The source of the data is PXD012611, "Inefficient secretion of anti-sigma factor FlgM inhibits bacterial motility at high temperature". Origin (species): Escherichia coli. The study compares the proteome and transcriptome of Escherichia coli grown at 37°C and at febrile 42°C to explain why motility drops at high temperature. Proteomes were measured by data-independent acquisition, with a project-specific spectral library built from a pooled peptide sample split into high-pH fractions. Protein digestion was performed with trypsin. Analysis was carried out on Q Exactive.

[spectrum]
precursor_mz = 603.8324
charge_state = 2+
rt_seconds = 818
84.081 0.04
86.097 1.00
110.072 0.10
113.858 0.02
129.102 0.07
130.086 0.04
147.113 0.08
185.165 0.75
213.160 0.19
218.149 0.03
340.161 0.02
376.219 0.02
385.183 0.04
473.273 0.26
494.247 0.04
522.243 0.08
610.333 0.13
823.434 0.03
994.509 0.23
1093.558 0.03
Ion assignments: 147.11 y1 +K, 218.15 y2 +A, 376.22 y4 +GT, 473.27 y5 +P, 610.33 y6 +H, 823.43 y8 +NV, 994.51 y10 +GN, 1093.56 y11 +V, 213.16 b2 +IV, 129.10 y1-H2O, 130.09 y1-NH3, 185.17 a2, 385.18 int VGNN, 84.08 K-NH3 immonium, 86.10 L/I immonium, 110.07 H immonium
Sequence: IVGNNVHPGTAK [very strong]
Modifications: none
Molecular formula: C52H87N17O16
Precursor mass error: -1.2 ppm
Protein: Peptidase T (pepT, P65804)
Protein positions: 217-228
Observed mass: 1205.650 Da